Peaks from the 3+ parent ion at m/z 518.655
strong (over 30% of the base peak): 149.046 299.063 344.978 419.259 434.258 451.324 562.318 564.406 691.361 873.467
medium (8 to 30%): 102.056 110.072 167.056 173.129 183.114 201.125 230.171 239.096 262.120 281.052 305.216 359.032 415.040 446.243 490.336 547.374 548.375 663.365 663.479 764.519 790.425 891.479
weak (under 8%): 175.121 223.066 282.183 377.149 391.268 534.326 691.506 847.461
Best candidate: [TMTpro]-EQEVTVLK[TMTpro] (0.99)
PTMs: a TMTpro tag on the N-terminus and a TMTpro tag on K8 | Monoisotopic mass: 1552.9322 Da | Cleavages seen: 7 of 7 | Source protein: Myosin-11 (Myh11, O08638) | Position in protein: 1173-1180 | Measured neutral mass: 1552.943 Da | Residues whose order the peaks leave open: none
Assigned peaks:
m/z 451.32: y1
m/z 564.41: y2
m/z 663.48: y3
m/z 764.52: y4
m/z 434.26: b1
m/z 562.32: b2
m/z 691.36: b3
m/z 790.43: b4
m/z 891.48: b5
m/z 547.37: y2-NH3
m/z 873.47: b5-H2O
m/z 534.33: a2
m/z 663.37: a3
m/z 173.13: internal VT-CO
m/z 183.11: internal VT-H2O
m/z 201.13: internal VT
m/z 102.06: imm(E)
m/z 305.22: tag ion

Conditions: Sample organism: Mus musculus. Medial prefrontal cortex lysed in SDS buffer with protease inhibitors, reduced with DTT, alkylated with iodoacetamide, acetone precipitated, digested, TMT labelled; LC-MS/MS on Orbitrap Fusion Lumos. Recorded for this sample: material: medial prefrontal cortex. The proteins had been digested by trypsin. Spectra were acquired on Orbitrap Fusion Lumos.